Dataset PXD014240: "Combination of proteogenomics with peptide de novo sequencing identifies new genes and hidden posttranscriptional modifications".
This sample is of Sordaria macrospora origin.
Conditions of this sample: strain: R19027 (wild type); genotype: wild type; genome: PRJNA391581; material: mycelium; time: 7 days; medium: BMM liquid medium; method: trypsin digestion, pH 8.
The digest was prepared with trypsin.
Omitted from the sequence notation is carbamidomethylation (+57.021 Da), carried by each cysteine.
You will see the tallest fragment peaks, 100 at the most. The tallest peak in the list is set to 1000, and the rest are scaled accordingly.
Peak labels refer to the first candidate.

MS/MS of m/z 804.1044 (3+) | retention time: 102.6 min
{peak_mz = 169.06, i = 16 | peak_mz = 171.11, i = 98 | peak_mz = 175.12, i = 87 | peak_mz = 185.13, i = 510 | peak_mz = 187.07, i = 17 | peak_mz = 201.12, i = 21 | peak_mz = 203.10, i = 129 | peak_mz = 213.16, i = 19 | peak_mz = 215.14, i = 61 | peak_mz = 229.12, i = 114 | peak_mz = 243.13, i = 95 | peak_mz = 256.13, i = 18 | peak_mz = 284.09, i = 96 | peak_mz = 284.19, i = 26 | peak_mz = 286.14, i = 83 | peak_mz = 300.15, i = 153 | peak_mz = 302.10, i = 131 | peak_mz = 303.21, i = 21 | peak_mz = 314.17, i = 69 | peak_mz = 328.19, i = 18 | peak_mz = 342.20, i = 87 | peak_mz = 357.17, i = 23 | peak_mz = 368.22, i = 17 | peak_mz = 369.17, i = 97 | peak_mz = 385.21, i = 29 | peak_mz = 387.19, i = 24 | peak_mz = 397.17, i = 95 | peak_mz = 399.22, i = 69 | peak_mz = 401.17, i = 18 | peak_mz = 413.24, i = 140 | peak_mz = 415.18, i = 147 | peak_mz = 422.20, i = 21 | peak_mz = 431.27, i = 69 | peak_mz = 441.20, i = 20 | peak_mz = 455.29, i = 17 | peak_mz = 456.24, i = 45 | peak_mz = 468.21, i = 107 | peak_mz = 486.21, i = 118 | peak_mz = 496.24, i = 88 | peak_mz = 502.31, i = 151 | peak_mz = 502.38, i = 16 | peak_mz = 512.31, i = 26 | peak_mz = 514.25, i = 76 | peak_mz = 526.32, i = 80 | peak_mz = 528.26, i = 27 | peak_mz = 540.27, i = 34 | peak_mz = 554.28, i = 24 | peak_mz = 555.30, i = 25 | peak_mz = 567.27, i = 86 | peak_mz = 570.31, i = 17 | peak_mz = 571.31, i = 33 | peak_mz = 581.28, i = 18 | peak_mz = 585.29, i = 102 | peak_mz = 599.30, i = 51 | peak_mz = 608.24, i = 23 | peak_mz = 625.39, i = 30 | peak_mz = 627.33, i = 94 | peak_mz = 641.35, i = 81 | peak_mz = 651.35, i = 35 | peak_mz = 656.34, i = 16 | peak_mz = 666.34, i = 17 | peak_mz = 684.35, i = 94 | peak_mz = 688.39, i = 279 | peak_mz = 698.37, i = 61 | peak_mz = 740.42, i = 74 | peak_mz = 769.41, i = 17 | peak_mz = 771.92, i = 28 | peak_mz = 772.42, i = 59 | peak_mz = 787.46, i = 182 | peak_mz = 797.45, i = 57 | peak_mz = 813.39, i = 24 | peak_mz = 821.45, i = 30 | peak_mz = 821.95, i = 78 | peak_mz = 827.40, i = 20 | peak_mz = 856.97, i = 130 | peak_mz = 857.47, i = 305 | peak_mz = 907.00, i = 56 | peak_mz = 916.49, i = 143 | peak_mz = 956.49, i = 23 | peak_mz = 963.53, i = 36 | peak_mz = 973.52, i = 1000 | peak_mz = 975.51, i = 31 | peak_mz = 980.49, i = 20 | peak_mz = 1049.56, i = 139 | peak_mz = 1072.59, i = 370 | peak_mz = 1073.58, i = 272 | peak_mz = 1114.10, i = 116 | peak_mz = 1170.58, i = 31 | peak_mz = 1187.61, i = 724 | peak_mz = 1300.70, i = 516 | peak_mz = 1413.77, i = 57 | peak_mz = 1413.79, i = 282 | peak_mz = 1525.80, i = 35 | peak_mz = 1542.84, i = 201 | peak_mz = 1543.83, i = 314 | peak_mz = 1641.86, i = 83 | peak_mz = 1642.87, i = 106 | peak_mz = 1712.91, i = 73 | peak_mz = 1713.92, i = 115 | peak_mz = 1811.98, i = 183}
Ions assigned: 175.12 -> y1 +R; 303.21 -> y2 +K; 431.27 -> y3 +Q; 502.31 -> y4 +A; 688.39 -> y5 +W; 787.46 -> y6 +V; 916.49 -> y7 +E; 973.52 -> y8 +G; 1072.59 -> y9 +V; 1187.61 -> y10 +D; 1300.70 -> y11 +L; 1413.79 -> y12 +L; 1542.84 -> y13 +E; 771.92 -> y13²⁺; 821.45 -> y14²⁺ +V; 1712.91 -> y15 +A; 856.97 -> y15²⁺; 1811.98 -> y16 +V; 185.13 -> b2 +AL; 314.17 -> b3 +E; 486.21 -> b5 +GD; 599.30 -> b6 +L; 698.37 -> b7 +V; 769.41 -> b8 +A; 956.49 -> y8-NH3; 1170.58 -> y10-NH3; 1525.80 -> y13-NH3; 468.21 -> b5-H2O; 581.28 -> b6-H2O; 571.31 -> a6; 169.06 -> internal EG-H2O; 171.11 -> internal VA; 187.07 -> internal EG; 201.12 -> internal DL-CO; 213.16 -> internal LV; 215.14 -> internal LE-CO; 229.12 -> internal DL; 243.13 -> internal LE; 284.09 -> internal EGD-H2O; 284.19 -> internal LVA; 286.14 -> internal GDL; 300.15 -> internal LEG; 302.10 -> internal EGD; 328.19 -> internal DLV; 342.20 -> internal VEL; 385.21 -> internal GDLV; 399.22 -> internal DLVA; 401.17 -> internal DVGE; 413.24 -> internal AVEL; 415.18 -> internal LEGD; 455.29 -> internal VELL; 1713.92 -> y15 13C
Assignment: ALEGDLVAVELLDVGEVWAQKR
Confidence: 0.99
Chemical formula: C108H176N28O34
Theoretical neutral mass: 2409.2904 Da
Precursor error: +0.4 ppm
Share of listed intensity explained: 68%
Backbone bonds with an ion: 19 of 21
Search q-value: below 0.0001
Measured neutral mass: 2409.291 Da
Order not fixed by the main ion series: A1-L2, G4-D5